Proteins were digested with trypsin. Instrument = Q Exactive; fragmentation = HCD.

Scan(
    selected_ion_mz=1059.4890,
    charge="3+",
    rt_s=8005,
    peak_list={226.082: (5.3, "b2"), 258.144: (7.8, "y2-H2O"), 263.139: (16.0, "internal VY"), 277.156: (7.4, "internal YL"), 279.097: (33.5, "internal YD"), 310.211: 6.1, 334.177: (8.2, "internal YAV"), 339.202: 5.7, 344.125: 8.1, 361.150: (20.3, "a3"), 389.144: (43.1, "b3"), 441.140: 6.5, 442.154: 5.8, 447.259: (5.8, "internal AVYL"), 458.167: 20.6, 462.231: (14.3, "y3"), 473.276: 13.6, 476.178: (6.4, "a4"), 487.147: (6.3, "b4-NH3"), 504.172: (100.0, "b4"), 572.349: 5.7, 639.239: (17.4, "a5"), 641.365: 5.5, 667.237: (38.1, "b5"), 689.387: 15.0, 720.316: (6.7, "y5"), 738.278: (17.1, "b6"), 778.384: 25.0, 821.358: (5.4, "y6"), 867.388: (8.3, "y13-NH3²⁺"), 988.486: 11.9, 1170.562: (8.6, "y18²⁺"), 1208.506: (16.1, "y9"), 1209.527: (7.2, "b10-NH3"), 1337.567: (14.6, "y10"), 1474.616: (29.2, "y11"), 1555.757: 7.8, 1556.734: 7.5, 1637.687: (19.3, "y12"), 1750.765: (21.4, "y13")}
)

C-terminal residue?
K (lysine).

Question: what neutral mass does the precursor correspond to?
3175.445 Da, found by subtracting 1.00728 from the m/z and multiplying the difference by 3.

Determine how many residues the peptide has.
Residues: 25.

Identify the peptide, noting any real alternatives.
[-17.0265]-QNYDYAVYLLTVLYHESWNTEEWEK (secure)

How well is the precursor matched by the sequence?
The error is 0.0 ppm, given a calculated m/z of 1059.4890.

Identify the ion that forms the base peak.
For m/z 504.172, the assignment is b4: the first 4 residues (QNYD), charge 1+.